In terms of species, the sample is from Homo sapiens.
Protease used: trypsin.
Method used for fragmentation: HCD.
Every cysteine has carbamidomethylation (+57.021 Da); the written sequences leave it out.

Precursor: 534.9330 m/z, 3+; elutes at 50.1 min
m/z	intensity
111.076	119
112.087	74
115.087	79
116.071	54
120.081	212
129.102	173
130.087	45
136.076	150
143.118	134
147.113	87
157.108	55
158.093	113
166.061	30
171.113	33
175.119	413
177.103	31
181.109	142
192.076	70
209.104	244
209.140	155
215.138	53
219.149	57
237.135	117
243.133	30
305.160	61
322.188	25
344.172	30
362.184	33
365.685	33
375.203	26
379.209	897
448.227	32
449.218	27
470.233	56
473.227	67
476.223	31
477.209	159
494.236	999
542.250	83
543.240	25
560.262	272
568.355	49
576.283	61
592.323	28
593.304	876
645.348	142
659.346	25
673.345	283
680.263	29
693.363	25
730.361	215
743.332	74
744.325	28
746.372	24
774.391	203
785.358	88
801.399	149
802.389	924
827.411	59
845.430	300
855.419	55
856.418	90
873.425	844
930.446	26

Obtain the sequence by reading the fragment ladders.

Taking the precursor at m/z 534.9330 with its charge of 3+, we get a neutral mass of 1601.777 Da.

From a start of water plus a proton (19.018), the y ions read from the C-terminal end:
y1 175.119: +156.101 = R
y2 322.188: +147.069 = F
y3 379.209: +57.021 = G
y4 494.236: +115.027 = a mass that would fit D
y5 593.304: +99.068 = V
y6 730.361: +137.057 = H
y7 801.399: +71.038 = A
y8 930.446: +129.047 = E
Step from the last y ion to MH+: 672.34 = a gap of unknown composition

Series: b; read from: N-terminus; start: a proton (1.007):
b ion 473.227: +472.220 = a gap of unknown composition
b ion 560.262: +87.035 = S
b ion 673.345: +113.083 = L/I
b ion 802.389: +129.044 = E
b ion 873.425: +71.036 = A

Reading, N- to C-terminus: [472.220 Da]SLEAHV[115.027 Da]GFR (unresolved stretches are given as masses). L is written for L/I.

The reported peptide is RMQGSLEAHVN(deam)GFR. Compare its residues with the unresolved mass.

RMQG weighs 472.222, for the gap of 472.220.
N(deam) weighs 115.027, for the gap of 115.027.
Peptide mass: 1601.773 Da (calculated).

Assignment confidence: 0.99
Peak identities:
112.087 Imm-R-NH3
120.081 Imm-F
157.108 y1-H2O+
158.093 y1-NH3+
175.119 y1+
181.109 internal AH-CO
209.104 internal AH
209.140 internal HV-CO
215.138 internal LE-CO
237.135 internal HV
243.133 internal LE
305.160 y2-NH3+
322.188 y2+
362.184 y3-NH3+
365.685 y6++
379.209 y3+
473.227 b4+
476.223 y4-H2O+
477.209 y4-NH3+
494.236 y4+
542.250 b5-H2O+
543.240 b5-NH3+
560.262 b5+
576.283 y5-NH3+
593.304 y5+
645.348 a6+
673.345 b6+
730.361 y6+
774.391 a7+
785.358 b7-NH3+
801.399 y7+
802.389 b7+
845.430 a8+
855.419 b8-H2O+
873.425 b8+
930.446 y8+